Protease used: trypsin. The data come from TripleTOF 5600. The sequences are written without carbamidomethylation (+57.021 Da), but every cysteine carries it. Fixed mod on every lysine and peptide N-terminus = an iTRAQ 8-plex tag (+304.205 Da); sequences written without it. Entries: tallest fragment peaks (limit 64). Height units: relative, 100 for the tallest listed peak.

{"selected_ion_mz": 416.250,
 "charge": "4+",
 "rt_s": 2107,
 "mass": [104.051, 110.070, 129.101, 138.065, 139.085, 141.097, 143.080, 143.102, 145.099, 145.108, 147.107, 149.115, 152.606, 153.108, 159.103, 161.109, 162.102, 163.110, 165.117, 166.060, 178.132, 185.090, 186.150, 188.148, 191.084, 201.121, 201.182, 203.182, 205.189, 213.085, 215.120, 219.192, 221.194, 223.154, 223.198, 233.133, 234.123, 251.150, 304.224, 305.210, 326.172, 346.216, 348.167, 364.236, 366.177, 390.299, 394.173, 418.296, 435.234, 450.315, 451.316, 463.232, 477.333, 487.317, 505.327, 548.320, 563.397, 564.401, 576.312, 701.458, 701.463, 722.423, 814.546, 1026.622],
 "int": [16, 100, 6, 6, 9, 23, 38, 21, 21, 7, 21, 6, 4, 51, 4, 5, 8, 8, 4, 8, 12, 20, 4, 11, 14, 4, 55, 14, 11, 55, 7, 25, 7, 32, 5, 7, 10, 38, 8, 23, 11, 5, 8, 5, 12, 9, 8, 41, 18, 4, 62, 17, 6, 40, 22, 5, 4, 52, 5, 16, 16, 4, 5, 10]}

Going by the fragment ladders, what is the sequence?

The precursor ion at m/z 416.250 carries charge 4+, so its neutral mass is 1660.971 Da.

Here is the y series, read from the C-terminus and starting from water plus a proton (19.018):
y1 451.316: +432.298 = K(+304.21)
y2 564.401: +113.085 = L/I
y3 701.463: +137.062 = H
y4 814.546: +113.083 = L/I
y6 1026.622: +212.076 = tentatively D + P, order unknown
From: last y ion; to: whole peptide (MH+); difference: 635.36 = a gap (residues unknown)

The b ladder begins at 1.007 (a proton) and is read from the N-terminus:
b1 418.296: +417.289 = L/I with the terminal +304.21
b2 505.327: +87.031 = S

Given the precursor mass, the b ion at 505.327 and the y ion at 1026.622 break bonds that are 131.04 apart: M

Putting the steps together: LSM<gap 212.076>LHLK. This is not a full sequence. Leu and Ile weigh the same, so both are written L.

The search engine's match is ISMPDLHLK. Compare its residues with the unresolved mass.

PD weighs 212.080, for the gap of 212.076.
Its calculated mass is 1660.980 Da, and the precursor gives 1660.971.

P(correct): 99%
Matched peaks: y1 at 451.316, y2 at 564.401, y3 at 701.463, y4 at 814.546, y6 at 1026.622, b1 at 418.296, b2 at 505.327, b2-H2O at 487.317, a1 at 390.299, a2 at 477.333, internal PDL at 326.172, internal LHL at 364.236, internal DLH at 366.177, internal PDLH at 463.232, internal PDLHL at 576.312, immonium M at 104.051, immonium H at 110.070, cleaved tag at 305.210